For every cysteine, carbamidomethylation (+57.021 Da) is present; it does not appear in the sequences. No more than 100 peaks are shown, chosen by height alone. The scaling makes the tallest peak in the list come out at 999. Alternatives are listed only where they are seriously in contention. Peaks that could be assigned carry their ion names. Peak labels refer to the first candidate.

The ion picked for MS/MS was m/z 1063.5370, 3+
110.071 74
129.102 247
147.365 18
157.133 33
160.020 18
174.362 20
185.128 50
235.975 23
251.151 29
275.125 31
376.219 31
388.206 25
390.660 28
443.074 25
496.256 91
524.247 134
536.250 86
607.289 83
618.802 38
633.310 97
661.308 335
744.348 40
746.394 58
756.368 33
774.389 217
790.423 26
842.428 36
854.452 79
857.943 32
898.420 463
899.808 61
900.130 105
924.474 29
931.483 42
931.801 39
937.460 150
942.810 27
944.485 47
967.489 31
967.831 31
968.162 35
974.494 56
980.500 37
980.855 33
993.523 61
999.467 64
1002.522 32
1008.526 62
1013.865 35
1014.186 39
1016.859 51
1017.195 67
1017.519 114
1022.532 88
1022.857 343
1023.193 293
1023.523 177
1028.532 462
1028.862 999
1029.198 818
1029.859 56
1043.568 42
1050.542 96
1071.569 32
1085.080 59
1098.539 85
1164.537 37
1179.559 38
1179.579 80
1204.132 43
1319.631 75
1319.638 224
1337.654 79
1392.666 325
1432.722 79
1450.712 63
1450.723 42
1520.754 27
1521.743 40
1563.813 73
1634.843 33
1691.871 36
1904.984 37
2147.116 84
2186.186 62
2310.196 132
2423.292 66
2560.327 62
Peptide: unidentified
Neutral mass: 3187.589 Da

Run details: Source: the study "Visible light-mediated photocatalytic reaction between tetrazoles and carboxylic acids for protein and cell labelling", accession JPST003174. Sample details: material: aldolase protein. enzyme=trypsin. Fragment ions were generated by HCD.